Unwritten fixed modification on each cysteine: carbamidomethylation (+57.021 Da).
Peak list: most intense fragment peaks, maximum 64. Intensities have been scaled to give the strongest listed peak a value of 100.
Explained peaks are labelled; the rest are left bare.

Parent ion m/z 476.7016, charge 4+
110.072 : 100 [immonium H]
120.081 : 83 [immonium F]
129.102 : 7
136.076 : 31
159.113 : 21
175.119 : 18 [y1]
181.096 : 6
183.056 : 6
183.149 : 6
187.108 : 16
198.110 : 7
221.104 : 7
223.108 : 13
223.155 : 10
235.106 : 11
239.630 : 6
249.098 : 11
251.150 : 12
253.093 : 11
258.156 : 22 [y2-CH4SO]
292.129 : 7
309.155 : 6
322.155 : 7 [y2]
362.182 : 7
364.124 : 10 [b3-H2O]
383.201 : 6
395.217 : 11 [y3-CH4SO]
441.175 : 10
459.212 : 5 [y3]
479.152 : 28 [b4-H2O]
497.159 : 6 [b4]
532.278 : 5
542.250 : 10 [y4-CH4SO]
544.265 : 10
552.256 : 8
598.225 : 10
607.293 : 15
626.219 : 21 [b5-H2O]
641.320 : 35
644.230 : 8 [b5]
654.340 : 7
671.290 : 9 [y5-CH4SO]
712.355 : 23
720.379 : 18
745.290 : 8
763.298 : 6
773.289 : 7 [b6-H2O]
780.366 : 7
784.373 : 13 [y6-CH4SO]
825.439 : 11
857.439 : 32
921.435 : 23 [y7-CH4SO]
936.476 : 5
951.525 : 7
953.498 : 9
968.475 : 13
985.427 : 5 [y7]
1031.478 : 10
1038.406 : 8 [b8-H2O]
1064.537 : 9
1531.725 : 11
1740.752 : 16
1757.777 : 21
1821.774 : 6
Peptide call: EDHDFFQHLEM[Oxidation]HM[Oxidation]R
Conf.: 0.90
Formula: C81H114N24O26S2
Monoisotopic mass: 1902.7778 Da
Matched intensity: 43%
Backbone bonds with an ion: 6 of 13
Neutral mass: 1902.777 Da
Residues whose order the peaks leave open: E1-D4, F6-Q7, H8-M11

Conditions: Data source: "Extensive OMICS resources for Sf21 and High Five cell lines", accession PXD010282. The study's record names Spodoptera frugiperda and Trichoplusia ni. Experimental condition: strain: Sf21; material: cells; extract: tryptic peptides, high pH reversed-phase prefractionated; method: MaxQuant Andromeda peak list, HCD FTMS. The digestion used trypsin. Charge deconvolution was applied to those fragments whose charge was readable.